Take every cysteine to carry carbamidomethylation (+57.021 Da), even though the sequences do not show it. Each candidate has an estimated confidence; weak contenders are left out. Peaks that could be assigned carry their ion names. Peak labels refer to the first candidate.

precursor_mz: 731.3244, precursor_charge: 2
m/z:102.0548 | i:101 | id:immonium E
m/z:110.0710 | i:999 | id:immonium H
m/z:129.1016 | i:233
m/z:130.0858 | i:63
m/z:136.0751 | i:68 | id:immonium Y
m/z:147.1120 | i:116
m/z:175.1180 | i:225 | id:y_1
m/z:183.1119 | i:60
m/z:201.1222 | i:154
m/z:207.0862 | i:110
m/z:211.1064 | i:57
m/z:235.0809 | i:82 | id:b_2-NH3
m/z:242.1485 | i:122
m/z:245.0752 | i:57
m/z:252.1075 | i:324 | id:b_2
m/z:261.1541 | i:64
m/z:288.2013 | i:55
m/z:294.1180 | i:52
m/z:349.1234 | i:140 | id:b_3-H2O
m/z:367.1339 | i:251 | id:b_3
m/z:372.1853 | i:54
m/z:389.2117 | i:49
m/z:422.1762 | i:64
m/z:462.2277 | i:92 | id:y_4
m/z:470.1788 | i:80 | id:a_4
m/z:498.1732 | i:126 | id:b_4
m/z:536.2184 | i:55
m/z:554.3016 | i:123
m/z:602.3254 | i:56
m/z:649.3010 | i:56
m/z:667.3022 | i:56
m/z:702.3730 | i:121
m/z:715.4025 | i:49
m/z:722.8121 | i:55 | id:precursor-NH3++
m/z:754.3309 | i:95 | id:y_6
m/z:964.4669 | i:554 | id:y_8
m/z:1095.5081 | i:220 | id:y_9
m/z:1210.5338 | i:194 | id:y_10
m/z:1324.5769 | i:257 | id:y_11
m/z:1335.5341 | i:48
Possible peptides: {"HNDMPIYEASER": "high"}
PTMs: none
Calculated mass: 1460.6354 Da
Share of listed intensity explained: 67%
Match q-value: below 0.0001
Source protein: Ubiquitin protein ligase E3 component n-recognin 4 (UBR4, A0A671TLH6)
Position in protein: 5039-5050
Taxon: Sparus aurata
Residues whose order the peaks leave open: P5-I6, Y7-E8, A9-E11

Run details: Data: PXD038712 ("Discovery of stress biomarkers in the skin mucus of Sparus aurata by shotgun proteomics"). The material is from Sparus aurata. Conditions of this sample: material: skin mucus; treatment: hypoxia. Proteins were proteolysed with trypsin. Acquired on Q Exactive.